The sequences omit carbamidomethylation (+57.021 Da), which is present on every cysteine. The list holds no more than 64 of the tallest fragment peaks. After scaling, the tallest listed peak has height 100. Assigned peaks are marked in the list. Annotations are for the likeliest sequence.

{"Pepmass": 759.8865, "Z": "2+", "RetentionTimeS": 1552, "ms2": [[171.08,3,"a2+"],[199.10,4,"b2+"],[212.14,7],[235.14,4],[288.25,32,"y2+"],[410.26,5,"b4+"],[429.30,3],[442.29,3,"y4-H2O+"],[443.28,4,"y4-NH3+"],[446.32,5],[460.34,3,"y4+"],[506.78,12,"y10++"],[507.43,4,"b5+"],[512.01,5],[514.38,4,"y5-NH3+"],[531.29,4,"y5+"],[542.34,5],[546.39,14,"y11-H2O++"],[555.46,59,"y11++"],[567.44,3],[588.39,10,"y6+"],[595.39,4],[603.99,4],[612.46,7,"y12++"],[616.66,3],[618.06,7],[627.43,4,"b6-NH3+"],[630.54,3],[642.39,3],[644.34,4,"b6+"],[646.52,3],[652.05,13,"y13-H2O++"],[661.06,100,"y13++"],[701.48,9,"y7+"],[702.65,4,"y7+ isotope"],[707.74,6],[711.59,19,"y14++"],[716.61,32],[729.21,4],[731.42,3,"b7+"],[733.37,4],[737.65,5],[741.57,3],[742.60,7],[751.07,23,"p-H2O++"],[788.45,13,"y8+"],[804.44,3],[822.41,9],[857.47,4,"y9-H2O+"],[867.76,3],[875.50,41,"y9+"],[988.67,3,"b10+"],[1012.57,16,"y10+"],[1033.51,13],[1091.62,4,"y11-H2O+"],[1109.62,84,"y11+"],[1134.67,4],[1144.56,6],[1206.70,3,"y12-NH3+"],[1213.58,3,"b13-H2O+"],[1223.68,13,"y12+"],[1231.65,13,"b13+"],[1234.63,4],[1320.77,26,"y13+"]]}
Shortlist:
#1 PTPNPHSSLGAGDLR (prob. 0.99)
Modified residues: none; Elemental formula: C64H103N21O22; Theoretical neutral mass: 1517.7587 Da; Error: -0.1 ppm; Neutral mass: 1517.758 Da; Cleavage: one end was not made by the enzyme; Residues the ladder does not order: G12-D13, L14-R15

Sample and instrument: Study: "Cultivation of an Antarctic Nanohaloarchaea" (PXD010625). The sample: run type: fraction series; organism: Candidatus Nanohaloarchaeum antarcticus with Halorubrum lacusprofundi (enrichment co-culture); material: cells (whole cell protein extract); extract: SDS-PAGE gel slice, in-gel trypsin digest; fraction: gel slice 95-175 kDa. Digestion of the proteins employed trypsin. These spectra were measured on Orbitrap Fusion Lumos. Fragment m/z values are accurate only to about 0.5.